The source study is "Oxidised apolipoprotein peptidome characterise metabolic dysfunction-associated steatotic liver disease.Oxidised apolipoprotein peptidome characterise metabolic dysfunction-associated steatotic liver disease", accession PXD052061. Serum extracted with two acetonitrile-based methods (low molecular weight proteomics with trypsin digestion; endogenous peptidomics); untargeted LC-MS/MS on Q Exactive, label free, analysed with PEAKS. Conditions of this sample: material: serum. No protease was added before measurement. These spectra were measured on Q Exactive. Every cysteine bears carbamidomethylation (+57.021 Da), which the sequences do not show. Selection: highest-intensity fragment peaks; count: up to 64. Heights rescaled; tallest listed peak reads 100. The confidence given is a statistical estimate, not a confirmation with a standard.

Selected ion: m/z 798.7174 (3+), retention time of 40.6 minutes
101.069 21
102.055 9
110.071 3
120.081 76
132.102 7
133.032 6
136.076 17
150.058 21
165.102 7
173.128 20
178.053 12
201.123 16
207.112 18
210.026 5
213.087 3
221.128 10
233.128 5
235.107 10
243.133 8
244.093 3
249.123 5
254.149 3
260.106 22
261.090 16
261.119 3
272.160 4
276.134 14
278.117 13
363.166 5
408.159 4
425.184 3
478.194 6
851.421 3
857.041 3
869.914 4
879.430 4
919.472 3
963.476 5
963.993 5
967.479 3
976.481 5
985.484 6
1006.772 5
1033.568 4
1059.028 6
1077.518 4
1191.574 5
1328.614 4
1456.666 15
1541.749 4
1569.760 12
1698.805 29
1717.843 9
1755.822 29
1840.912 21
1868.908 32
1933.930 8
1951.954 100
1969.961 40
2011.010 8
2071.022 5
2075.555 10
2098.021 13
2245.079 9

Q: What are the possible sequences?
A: YAQDTQEKLNHQLEGLTFQM
Confidence: 99%

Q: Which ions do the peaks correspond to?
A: y1 (150.06); y2 (278.12); y3 (425.18); b2 (235.11); b3 (363.17); b4 (478.19); b9 (1077.52); b10 (1191.57); b11 (1328.61); b12 (1456.67); b13 (1569.76); b14 (1698.81); b15 (1755.82); b16 (1868.91); b17 (1969.96); b17 2+ (985.48); b18 2+ (1059.03); b19 (2245.08); y2-H2O (260.11); y2-NH3 (261.09); y3-NH3 (408.16); b15-NH3 2+ (869.91); b17-H2O (1951.95); b17-H2O 2+ (976.48); a2 (207.11); a16 (1840.91); int TF-CO (221.13); int LE (243.13); int QD (244.09); int TF (249.12); int GLT-H2O (254.15); int GLT (272.16); int FQ (276.13); Q immonium (101.07); E immonium (102.06); H immonium (110.07); F immonium (120.08); Y immonium (136.08)